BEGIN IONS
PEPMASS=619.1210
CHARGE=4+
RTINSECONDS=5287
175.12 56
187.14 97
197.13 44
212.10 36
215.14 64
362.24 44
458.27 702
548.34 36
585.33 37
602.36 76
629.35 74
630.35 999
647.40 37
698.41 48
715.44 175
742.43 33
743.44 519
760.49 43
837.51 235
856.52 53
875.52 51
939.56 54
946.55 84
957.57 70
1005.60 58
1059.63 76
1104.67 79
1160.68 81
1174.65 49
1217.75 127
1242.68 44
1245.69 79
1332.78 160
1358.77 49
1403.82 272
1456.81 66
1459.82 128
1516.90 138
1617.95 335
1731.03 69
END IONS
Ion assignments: 175.12 y1 | 458.27 y4 | 1005.60 y6 | 1104.67 y7 | 1217.75 y8 | 1332.78 y9 | 1403.82 y10 | 1516.90 y11 | 1617.95 y12 | 1731.03 y13 | 362.24 b1 | 630.35 b4 | 743.44 b5 | 856.52 b6 | 957.57 b7 | 939.56 b7-H2O | 602.36 a4 | 715.44 a5 | 187.14 int IT-CO | 197.13 int PV | 212.10 int PN | 215.14 int IT | 548.34 int K(tmtpro)D | 647.40 int VK(tmtpro)D | 760.49 int DIVK(tmtpro)
Proposed sequence: (tmtpro)-GGPNIITLADIVK(tmtpro)DPVSR
Chance of being right: 99%
Elemental formula: C98[13C]14H191N25[15N]4O32
Monoisotopic mass: 2472.4561 Da
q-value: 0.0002
Observed mass: 2472.455 Da
Order not shown by the fragments: G2-N4, K13-D14, P15-S17

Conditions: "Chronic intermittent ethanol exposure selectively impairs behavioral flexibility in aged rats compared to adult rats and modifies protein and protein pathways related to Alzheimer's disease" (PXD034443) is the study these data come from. The sample originates from Rattus norvegicus. The peptides result from digestion with trypsin. MS instrument: Q Exactive HF.